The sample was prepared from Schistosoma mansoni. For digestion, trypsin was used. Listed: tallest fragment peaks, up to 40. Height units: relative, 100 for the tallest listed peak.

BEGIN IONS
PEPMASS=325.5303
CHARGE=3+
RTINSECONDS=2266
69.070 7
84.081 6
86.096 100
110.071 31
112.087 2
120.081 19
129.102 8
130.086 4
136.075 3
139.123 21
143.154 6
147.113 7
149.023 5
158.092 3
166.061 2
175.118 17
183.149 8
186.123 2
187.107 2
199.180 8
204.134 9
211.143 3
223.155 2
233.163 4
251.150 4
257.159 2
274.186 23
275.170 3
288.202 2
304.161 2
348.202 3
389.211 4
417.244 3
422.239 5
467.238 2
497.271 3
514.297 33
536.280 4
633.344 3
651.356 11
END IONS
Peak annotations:
y1 +R: 175.118
y2 +E: 304.161
y3 +L: 417.244
y4 +P: 514.297
y5 +H: 651.356
b2 +IP: 211.143
y1-NH3: 158.092
y4-NH3: 497.271
y5-H2O: 633.344
a2: 183.149
LH-CO internal: 223.155
LH internal: 251.150
PLH internal: 348.202
L/I immonium: 86.096
H immonium: 110.071
R-NH3 immonium: 112.087
Peptide: IPLHPLER
ID confidence: very strong, 99%
Could also be: n/a
Cleavages seen: 6 of 7; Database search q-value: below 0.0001; Precursor neutral mass: 973.569 Da